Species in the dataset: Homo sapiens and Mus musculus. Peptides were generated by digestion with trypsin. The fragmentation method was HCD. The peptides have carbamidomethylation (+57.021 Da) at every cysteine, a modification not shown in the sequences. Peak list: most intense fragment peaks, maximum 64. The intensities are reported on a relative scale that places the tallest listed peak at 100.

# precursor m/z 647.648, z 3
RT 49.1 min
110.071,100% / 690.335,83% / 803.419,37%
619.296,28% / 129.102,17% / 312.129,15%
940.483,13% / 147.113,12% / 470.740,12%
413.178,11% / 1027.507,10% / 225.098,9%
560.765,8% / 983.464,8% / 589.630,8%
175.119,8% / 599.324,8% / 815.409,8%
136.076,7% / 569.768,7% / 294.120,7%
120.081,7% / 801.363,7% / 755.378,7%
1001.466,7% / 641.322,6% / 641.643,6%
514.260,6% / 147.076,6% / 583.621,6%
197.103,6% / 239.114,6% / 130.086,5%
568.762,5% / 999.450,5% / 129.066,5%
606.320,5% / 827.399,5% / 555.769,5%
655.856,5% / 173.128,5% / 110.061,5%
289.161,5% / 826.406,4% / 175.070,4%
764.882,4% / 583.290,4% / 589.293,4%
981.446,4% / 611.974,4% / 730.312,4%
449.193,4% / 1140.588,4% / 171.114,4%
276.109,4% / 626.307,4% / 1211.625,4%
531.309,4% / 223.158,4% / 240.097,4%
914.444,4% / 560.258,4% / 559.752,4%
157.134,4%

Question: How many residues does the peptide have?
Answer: 17 residues.

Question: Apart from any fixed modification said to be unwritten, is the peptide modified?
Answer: Yes. Modification entry: dioxidation on W5.

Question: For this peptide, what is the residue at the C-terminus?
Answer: It is arginine (R).

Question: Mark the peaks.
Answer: Imm-H (110.071), internal AG (129.066), a2 (147.076), internal VA (171.114), b2 (175.070), y1 (175.119), y3²⁺ (225.098), internal HT (239.114), y2 (289.161), b3-H2O (294.120), b3 (312.129), b4 (413.178), y3 (449.193), y8²⁺ (470.740), y9²⁺ (514.260), b10-H2O²⁺ (560.765), b10²⁺ (569.768), y15³⁺ (589.630), y11²⁺ (606.320), y5 (619.296), b11²⁺ (626.307), prec-H2O³⁺ (641.643), y12²⁺ (655.856), y6 (690.335), b6 (730.312), y13²⁺ (764.882), b7 (801.363), y7 (803.419), y14²⁺ (815.409), b8 (914.444), y8 (940.483), b9-H2O (983.464), b9 (1001.466), y9 (1027.507), y10 (1140.588), y11 (1211.625)

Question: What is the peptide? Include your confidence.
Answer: SSHTW(+31.99)VALSHIAGLCNR
Reliability: 90%